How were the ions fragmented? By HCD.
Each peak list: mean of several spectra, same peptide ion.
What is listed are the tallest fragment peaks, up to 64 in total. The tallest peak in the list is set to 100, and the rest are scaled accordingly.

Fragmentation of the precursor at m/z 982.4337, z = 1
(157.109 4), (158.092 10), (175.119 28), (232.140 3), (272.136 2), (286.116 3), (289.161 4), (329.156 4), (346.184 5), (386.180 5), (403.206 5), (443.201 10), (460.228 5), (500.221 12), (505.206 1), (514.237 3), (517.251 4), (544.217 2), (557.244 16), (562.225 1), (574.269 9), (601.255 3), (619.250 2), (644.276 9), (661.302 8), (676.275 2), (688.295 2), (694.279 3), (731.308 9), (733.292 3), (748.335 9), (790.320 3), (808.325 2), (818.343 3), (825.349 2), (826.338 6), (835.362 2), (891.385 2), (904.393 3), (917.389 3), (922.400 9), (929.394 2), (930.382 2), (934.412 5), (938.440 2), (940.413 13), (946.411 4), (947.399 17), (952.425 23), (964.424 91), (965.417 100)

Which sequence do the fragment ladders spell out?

Precursor m/z 982.4337 at 1+ works out to 981.426 Da neutral mass.

y ions read from the C-terminal end; the starting point is water plus a proton (19.018):
y1 175.119: +156.101 = R
y2 232.140: +57.021 = G
y3 289.161: +57.021 = G
y4 346.184: +57.023 = G
y5 403.206: +57.022 = G
y6 460.228: +57.022 = G
y7 517.251: +57.023 = G
y8 574.269: +57.018 = G
y9 661.302: +87.033 = S
y10 748.335: +87.033 = S
y11 835.362: +87.027 = S
Last y ion to whole peptide (MH+): 147.07 = F

Starting from a proton (1.007), the b series reads from the N-terminus:
b? 694.279: +693.272 = a stretch of undetermined residues
b? 808.325: +114.046 = a mass that would fit N, or G + G
Subtracting water and the last b ion from MH+: 156.10 = R

The peptide comes out as FSSSGGGGGGGR, calculated mass 981.426 Da.

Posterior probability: 99%
Matched peaks:
157.109: y(1)-H2O
175.119: y(1)
232.140: y(2)
289.161: y(3)
346.184: y(4)
403.206: y(5)
443.201: y(6)-NH3
460.228: y(6)
500.221: y(7)-NH3
505.206: b(6)-H2O
517.251: y(7)
557.244: y(8)-NH3
562.225: b(7)-H2O
574.269: y(8)
619.250: b(8)-H2O
644.276: y(9)-NH3
661.302: y(9)
676.275: b(9)-H2O
694.279: b(9)
731.308: y(10)-NH3
733.292: b(10)-H2O
748.335: y(10)
790.320: b(11)-H2O
808.325: b(11)
818.343: y(11)-NH3
835.362: y(11)
964.424: prec-H2O
965.417: prec-NH3